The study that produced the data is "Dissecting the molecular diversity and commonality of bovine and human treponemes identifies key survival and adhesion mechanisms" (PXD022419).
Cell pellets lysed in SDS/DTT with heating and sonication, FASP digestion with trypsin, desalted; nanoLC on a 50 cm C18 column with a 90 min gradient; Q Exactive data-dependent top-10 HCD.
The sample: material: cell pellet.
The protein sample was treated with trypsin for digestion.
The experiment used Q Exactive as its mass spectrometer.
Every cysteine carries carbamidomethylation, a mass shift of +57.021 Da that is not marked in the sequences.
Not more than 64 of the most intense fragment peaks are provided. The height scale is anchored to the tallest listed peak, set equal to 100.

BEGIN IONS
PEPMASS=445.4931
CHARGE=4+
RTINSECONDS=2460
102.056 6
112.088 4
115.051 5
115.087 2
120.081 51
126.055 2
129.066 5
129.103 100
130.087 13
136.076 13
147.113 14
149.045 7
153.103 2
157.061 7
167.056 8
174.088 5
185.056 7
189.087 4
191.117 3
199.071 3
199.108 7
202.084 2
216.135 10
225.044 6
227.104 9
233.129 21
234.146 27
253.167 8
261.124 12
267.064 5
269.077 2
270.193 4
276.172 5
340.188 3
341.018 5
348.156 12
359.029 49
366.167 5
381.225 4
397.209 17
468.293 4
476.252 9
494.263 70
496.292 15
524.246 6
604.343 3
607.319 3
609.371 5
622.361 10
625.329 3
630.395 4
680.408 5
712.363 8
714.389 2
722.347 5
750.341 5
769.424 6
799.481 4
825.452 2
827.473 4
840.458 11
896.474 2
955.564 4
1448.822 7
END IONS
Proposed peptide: NSELRPELAFKPYSK, secure
Modified residues: none
Intensity explained: 70%
Bond coverage: 9 of 14
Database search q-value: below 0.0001
Order taken from the database: N1-S2, L4-L8
Fragment assignments: y1 (147.113) | y2 (234.146) | y3 (397.209) | y3^2 (199.108) | y4 (494.263) | y5 (622.361) | y6 (769.424) | y7 (840.458) | y12 (1448.822) | b2 (202.084) | y1-H2O (129.103) | y1-NH3 (130.087) | y2-H2O (216.135) | y4-H2O (476.252) | y5-H2O (604.343) | b2-NH3 (185.056) | a2 (174.088) | internal-PE (227.104) | internal-PY-CO (233.129) | internal-PY (261.124) | internal-LR (270.193) | internal-FK (276.172) | internal-PEL (340.188) | internal-PYS (348.156) | internal-ELRP (496.292) | E immonium (102.056) | R-NH3 immonium (112.088) | F immonium (120.081) | Y immonium (136.076)